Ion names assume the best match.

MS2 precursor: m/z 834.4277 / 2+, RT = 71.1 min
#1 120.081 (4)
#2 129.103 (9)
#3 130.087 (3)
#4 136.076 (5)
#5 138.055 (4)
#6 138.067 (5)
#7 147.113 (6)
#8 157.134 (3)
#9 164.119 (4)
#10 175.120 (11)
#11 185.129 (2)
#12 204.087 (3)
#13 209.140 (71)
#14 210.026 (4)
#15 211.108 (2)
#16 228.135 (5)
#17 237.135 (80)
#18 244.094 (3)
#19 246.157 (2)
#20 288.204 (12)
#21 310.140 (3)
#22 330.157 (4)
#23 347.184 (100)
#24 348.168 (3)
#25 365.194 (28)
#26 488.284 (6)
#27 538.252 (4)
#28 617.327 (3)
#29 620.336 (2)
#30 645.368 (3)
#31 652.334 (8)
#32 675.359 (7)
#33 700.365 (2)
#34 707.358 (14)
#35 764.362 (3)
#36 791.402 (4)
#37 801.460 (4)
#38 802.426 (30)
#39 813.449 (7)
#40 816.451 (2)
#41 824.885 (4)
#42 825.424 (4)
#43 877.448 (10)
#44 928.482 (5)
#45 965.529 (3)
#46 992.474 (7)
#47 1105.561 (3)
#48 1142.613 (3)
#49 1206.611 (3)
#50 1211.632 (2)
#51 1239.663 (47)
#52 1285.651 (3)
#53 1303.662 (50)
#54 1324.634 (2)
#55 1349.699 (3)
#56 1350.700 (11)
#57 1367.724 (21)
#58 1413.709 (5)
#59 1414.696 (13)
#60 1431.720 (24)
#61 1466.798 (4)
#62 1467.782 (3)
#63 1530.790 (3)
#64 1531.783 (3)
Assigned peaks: y(1) +R = 175.120, y(2) +L = 288.204, y(4) +AE = 488.284, y(5) +E = 617.327, y(6) +M[+15.9949] = 764.362, y(7) +L = 877.448, y(8) +D = 992.474, y(9) +L = 1105.561, y(10) +T = 1206.611, y(11) +P = 1303.662, y(11)++ = 652.334, y(12) +Q = 1431.720, y(13) +V = 1530.790, b(2) +HV = 237.135, b(3) +Q = 365.194, b(7) = 791.402, y(6)-CH4SO = 700.365, y(7)-CH4SO = 813.449, y(8)-CH4SO = 928.482, y(10)-CH4SO = 1142.613, y(11)-CH4SO = 1239.663, y(11)-H2O = 1285.651, y(11)-CH4SO++ = 620.336, y(12)-CH4SO = 1367.724, y(12)-H2O = 1413.709, y(12)-NH3 = 1414.696, y(12)-H2O++ = 707.358, y(13)-CH4SO = 1466.798, b(3)-H2O = 347.184, b(3)-NH3 = 348.168, a(2) = 209.140, precursor-CH4SO++ = 802.426, precursor-H2O++ = 825.424, internal VQ = 228.135, y(13) M+1 = 1531.783
Possible identities:
1. HVQPTLDLM[+15.9949]EAELR [0.99]
Modifications: oxidation on M9 | Mass error: +3.6 ppm | Intensity explained: 84% | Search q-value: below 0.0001 | Source protein: Chondroitin sulfate proteoglycan 4 (CSPG4, Q6UVK1) | Species: Homo sapiens | Observed mass: 1666.841 Da

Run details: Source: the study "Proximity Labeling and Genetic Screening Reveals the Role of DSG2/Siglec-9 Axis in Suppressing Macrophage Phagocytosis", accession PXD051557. Sample from Homo sapiens. The sample: strain: A375 melanoma cell line; material: cells; extract: streptavidin enrichment of biotinylated proteins. The sample was digested using trypsin. The spectra come from Q Exactive, and fragmentation was by HCD.